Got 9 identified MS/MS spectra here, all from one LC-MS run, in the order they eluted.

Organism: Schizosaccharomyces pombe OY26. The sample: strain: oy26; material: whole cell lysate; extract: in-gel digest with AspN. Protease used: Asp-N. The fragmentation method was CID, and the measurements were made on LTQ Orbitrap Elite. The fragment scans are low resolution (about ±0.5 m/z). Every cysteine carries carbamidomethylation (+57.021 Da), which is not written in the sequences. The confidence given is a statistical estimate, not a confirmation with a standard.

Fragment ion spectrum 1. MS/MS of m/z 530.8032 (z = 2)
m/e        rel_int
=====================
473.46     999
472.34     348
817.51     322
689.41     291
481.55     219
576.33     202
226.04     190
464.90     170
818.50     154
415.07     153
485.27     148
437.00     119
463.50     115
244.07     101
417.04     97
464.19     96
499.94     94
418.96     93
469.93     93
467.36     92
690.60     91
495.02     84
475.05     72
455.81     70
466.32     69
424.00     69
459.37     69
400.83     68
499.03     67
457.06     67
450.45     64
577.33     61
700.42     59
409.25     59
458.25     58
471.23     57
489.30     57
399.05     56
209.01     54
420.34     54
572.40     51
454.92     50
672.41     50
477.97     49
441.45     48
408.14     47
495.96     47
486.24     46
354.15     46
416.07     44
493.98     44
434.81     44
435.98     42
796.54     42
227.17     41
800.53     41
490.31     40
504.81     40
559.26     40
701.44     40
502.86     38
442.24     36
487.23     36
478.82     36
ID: DKKISKNEV [confident]
Precursor error: -0.5 ppm
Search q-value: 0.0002
Measured neutral mass: 1059.592 Da
Annotated peaks:
| m/z | ion |
|---|---|
| 226.04 | b2-H2O |
| 244.07 | b2 |
| 354.15 | b3-H2O |
| 467.36 | b4-H2O |
| 471.23 | y4-H2O |
| 472.34 | b8 2+ |
| 473.46 | y8 2+ |
| 485.27 | b4 |
| 486.24 | b4 iso1 |
| 489.30 | y4 |
| 559.26 | y5-NH3 |
| 572.40 | b5 |
| 576.33 | y5 |
| 577.33 | y5 iso1 |
| 689.41 | y6 |
| 690.60 | y6 iso1 |
| 700.42 | b6 |
| 796.54 | b7-H2O |
| 800.53 | y7-NH3 |
| 817.51 | y7 |
| 818.50 | y7 iso1 |

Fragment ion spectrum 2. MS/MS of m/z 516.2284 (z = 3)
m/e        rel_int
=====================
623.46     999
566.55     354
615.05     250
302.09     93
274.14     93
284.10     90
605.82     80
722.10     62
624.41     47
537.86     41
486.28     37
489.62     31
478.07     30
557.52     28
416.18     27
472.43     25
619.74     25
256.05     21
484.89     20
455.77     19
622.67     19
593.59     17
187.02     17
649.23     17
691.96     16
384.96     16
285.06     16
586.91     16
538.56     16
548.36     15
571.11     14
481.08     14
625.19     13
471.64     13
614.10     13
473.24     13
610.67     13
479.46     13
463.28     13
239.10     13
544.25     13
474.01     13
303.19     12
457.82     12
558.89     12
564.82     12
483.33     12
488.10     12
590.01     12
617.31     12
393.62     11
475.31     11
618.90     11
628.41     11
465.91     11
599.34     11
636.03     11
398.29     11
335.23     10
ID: DWNGAGCHTNVSTK [confident]
Precursor error: +0.2 ppm
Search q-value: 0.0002
Measured neutral mass: 1545.663 Da
Annotated peaks:
| m/z | ion |
|---|---|
| 274.14 | a2 |
| 284.10 | b2-H2O |
| 302.09 | b2 |
| 478.07 | y13 3+ |
| 537.86 | y10 2+ |
| 566.55 | y11 2+ |
| 623.46 | y12 2+ |

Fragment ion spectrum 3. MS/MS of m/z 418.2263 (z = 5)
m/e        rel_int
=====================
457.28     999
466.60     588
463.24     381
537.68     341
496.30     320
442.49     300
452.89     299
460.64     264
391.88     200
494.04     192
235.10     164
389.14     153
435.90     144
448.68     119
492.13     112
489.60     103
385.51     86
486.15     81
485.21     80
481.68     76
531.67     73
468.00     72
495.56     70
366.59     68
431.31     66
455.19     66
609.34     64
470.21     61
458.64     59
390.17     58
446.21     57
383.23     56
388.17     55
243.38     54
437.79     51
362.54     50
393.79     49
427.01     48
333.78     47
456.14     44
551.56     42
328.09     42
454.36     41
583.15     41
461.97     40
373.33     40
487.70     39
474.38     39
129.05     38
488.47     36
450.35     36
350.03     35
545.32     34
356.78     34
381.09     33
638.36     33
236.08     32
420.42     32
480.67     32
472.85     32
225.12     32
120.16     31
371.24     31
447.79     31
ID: DFSKLRINDKTMTSKRF [probable]
Precursor error: -2.0 ppm
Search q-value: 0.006
Measured neutral mass: 2086.095 Da
Annotated peaks:
| m/z | ion |
|---|---|
| 120.16 | immonium F |
| 235.10 | a2 |
| 385.51 | y6 2+ |
| 435.90 | y7 2+ |
| 450.35 | y3 |
| 537.68 | y13 3+ |
| 638.36 | y5 |

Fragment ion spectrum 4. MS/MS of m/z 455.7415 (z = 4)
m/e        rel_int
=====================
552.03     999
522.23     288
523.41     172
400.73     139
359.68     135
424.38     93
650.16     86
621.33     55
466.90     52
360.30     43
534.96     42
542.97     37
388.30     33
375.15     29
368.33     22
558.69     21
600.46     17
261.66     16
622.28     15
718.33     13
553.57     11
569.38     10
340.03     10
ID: DRERVFEIGPVFRAE [confident]
Precursor error: -0.4 ppm
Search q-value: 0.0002
Measured neutral mass: 1818.937 Da
Annotated peaks:
| m/z | ion |
|---|---|
| 359.68 | y6 2+ |
| 375.15 | y3 |
| 388.30 | y7 2+ |
| 400.73 | b10 3+ |
| 466.90 | b7 2+ |
| 522.23 | y4 |
| 542.97 | b9-H2O 2+ |
| 552.03 | b9 2+ |
| 621.33 | y5 |
| 622.28 | y5 iso1 |
| 650.16 | b11 2+ |
| 718.33 | y6 |

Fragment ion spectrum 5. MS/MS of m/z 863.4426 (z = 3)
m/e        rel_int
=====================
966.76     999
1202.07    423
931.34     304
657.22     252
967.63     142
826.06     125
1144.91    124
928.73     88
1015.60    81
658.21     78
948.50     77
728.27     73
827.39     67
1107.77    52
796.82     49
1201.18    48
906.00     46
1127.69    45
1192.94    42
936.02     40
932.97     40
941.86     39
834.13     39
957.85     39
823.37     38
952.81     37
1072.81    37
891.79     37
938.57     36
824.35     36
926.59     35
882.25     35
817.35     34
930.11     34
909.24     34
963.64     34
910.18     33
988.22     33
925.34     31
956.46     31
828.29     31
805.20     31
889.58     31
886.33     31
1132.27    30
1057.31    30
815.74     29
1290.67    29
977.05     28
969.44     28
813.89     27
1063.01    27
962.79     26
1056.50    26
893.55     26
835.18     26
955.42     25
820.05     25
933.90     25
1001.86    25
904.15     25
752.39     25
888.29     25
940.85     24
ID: DGLPSGRLIFAYASGQKVAPDGSNPA [probable]
Precursor error: +1.1 ppm
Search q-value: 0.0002
Measured neutral mass: 2587.306 Da
Annotated peaks:
| m/z | ion |
|---|---|
| 657.22 | y7 |
| 658.21 | y7 iso1 |
| 728.27 | y8 |
| 827.39 | y9 |
| 828.29 | y9 iso1 |
| 931.34 | b18 2+ |
| 955.42 | y10 |
| 966.76 | b19 2+ |
| 1056.50 | b10 |
| 1127.69 | b11 |
| 1144.91 | b23 2+ |
| 1202.07 | b24 2+ |
| 1290.67 | b12 |

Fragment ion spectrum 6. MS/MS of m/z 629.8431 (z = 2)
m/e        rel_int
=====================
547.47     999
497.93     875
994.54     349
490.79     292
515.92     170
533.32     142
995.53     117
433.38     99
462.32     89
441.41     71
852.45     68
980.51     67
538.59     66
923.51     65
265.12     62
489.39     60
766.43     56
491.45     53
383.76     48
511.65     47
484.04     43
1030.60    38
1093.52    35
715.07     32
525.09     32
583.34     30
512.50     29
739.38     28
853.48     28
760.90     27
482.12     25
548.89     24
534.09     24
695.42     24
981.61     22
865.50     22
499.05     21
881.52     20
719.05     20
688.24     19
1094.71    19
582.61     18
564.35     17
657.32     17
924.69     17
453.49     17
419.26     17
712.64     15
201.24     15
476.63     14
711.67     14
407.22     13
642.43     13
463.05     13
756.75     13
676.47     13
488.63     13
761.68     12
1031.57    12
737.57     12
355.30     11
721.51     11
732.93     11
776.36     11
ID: DIPREQIAAVF [confident]
Precursor error: -0.1 ppm
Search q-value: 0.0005
Measured neutral mass: 1257.672 Da
Annotated peaks:
| m/z | ion |
|---|---|
| 265.12 | y2 |
| 407.22 | y4 |
| 462.32 | b8 2+ |
| 497.93 | b9 2+ |
| 515.92 | y9 2+ |
| 547.47 | b10 2+ |
| 583.34 | a5 |
| 739.38 | b6 |
| 852.45 | b7 |
| 853.48 | b7 iso1 |
| 923.51 | b8 |
| 924.69 | b8 iso1 |
| 994.54 | b9 |
| 995.53 | b9 iso1 |
| 1030.60 | y9 |
| 1031.57 | y9 iso1 |
| 1093.52 | b10 |
| 1094.71 | b10 iso1 |

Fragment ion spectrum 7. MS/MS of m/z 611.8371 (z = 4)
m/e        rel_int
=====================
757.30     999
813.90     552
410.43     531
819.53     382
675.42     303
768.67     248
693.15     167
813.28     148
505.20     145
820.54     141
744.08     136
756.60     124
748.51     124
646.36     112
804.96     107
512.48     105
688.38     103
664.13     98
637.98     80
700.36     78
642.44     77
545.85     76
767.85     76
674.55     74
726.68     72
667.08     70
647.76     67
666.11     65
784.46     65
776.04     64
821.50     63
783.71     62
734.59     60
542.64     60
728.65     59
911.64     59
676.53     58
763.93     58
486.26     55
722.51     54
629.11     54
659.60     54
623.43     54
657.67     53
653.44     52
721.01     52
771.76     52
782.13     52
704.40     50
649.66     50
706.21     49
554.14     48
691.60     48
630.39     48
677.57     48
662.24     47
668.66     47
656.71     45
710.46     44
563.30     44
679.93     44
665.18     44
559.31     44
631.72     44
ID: DAQRKALESAANEAGLPVLQLIH [probable]
Precursor error: +0.4 ppm
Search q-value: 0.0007
Measured neutral mass: 2443.319 Da
Annotated peaks:
| m/z | ion |
|---|---|
| 410.43 | y7 2+ |
| 505.20 | b15 3+ |
| 623.43 | y5 |
| 688.38 | y13 2+ or b20 3+ |
| 693.15 | b13 2+ |
| 722.51 | y6 |
| 757.30 | b15 2+ |
| 813.90 | b16 2+ |
| 819.53 | y7 |
| 820.54 | y7 iso1 |

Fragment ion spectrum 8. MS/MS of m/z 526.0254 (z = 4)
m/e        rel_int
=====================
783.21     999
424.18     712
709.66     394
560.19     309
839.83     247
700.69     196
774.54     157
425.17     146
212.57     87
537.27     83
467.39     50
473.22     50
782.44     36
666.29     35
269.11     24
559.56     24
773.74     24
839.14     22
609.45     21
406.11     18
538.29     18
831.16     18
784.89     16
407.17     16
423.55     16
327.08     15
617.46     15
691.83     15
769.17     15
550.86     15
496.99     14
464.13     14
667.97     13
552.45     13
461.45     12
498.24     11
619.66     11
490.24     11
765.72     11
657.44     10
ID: DDFKTRLNILNSFLPGNH [probable]
Precursor error: -1.3 ppm
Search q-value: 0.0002
Measured neutral mass: 2100.072 Da
Annotated peaks:
| m/z | ion |
|---|---|
| 212.57 | y4 2+ |
| 269.11 | y5 2+ |
| 424.18 | y4 |
| 425.17 | y4 iso1 |
| 537.27 | y5 |
| 538.29 | y5 iso1 |
| 560.19 | b14 3+ |
| 700.69 | b12-H2O 2+ |
| 709.66 | b12 2+ |
| 783.21 | b13 2+ |
| 839.83 | b14 2+ |

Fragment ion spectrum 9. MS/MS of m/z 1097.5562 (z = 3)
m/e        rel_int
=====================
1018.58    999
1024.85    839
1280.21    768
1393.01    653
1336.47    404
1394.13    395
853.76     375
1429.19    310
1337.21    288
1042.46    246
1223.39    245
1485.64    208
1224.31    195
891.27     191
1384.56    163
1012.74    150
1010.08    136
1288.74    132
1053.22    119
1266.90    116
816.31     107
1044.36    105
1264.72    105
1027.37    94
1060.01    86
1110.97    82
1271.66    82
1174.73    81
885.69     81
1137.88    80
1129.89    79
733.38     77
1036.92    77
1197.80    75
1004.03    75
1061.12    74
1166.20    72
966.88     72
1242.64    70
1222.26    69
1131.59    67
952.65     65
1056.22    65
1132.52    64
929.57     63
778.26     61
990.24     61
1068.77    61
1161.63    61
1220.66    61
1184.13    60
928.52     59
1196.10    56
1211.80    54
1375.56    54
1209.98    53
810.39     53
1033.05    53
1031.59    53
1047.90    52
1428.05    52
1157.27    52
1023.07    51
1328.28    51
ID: DEGFILNKTIGVNCPKVMENANILIANTAM [probable]
Precursor error: -1.3 ppm
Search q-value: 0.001
Measured neutral mass: 3289.647 Da
Annotated peaks:
| m/z | ion |
|---|---|
| 733.38 | y7 |
| 853.76 | b23 3+ |
| 891.27 | b24 3+ |
| 1018.58 | b9 |
| 1031.59 | y10 |
| 1131.59 | b10 |
| 1166.20 | b21 2+ |
| 1223.39 | b22 2+ |
| 1336.47 | b24 2+ |
| 1384.56 | b13-NH3 or b25-NH3 2+ |
| 1393.01 | b25 2+ |
| 1485.64 | b27 2+ |